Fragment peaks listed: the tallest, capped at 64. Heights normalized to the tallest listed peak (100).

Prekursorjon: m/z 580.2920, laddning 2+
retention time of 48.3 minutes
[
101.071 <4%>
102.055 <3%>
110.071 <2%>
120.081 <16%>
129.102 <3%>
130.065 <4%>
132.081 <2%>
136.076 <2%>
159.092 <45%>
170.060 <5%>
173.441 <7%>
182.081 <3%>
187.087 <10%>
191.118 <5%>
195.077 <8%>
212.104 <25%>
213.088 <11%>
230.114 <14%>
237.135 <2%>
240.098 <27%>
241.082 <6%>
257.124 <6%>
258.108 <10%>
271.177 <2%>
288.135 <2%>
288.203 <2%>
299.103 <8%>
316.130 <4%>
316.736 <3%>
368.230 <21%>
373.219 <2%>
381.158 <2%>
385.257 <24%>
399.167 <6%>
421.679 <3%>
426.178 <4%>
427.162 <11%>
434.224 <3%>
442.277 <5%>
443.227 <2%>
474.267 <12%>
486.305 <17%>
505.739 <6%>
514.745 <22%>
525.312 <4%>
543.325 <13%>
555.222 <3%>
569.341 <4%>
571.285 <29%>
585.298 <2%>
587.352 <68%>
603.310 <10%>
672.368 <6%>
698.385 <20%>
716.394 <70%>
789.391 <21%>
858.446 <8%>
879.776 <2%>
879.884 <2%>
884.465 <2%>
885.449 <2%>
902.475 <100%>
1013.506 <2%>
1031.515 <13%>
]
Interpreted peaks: a1 101.071, immonium E 102.055, immonium W 159.092, a2 230.114, b2-H2O 240.098, b2-NH3 241.082, b2 258.108, y2-NH3 271.177, EW-CO internal 288.135, y2 288.203, EW internal 316.130, y3-NH3 368.230, y3 385.257, b3-H2O 426.178, b3-NH3 427.162, y7-NH3^2 443.227, y4 486.305, b8-H2O^2 505.739, b8^2 514.745, b4-H2O 555.222, y5-H2O 569.341, precursor-H2O^2 571.285, y5 587.352, y6-H2O 698.385, y6 716.394, y7-H2O 884.465, y7-NH3 885.449, y7 902.475, y8-H2O 1013.506, y8 1031.515
Assignment: QEWETTPRI
Probability: 0.99
Modified residues: none
Elemental formula: C51H78N14O17
Monoisotopic mass: 1158.5669 Da
Share of listed intensity explained: 71%
Bond coverage: 8 of 8
Protein: FYVE, RhoGEF and PH domain-containing protein 4 (FGD4, Q96M96)
Position in protein: 277-285
Organism: Homo sapiens
Order not fixed by the main ion series: none

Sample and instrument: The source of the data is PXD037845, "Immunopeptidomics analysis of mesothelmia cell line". Organism(s): Homo sapiens. Take into account that no protease digestion was applied to these peptides. Instrument used: Orbitrap Fusion.